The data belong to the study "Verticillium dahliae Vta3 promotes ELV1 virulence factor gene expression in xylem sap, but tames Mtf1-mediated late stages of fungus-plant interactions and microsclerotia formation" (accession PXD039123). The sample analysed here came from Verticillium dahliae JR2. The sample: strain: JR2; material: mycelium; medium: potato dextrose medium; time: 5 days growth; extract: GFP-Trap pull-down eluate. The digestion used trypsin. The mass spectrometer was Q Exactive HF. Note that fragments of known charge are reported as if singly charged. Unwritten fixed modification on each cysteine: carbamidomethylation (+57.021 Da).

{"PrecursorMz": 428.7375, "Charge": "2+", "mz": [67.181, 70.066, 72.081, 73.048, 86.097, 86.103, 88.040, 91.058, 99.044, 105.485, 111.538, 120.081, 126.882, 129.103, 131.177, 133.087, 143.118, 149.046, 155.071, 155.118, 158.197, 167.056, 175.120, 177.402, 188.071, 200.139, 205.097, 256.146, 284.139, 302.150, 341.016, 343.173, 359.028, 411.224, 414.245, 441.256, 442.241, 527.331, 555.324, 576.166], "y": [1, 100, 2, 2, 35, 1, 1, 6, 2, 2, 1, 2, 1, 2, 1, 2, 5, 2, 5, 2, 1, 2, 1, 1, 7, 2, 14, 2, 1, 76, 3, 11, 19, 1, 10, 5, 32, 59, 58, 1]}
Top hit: RGEVLPW
ID confidence: 95%
Alternative assignments: n/a
PTMs: none; Elemental formula: C40H61N11O10; Matched intensity: 83%; Bonds covered: 4 of 6; From protein: Short chain dehydrogenase (BJF96_g10302, A0AA45AH17); Residues: 247-253; Taxon: Verticillium dahliae; Observed mass: 855.460 Da; Order not fixed by the main ion series: R1-E3
Explained peaks:
  205.097 y1
  302.150 y2
  343.173 b3
  442.241 b4
  555.324 b5
  284.139 y2-H2O
  414.245 a4
  527.331 a5
  70.066 P immonium
  72.081 V immonium
  86.097 L/I immonium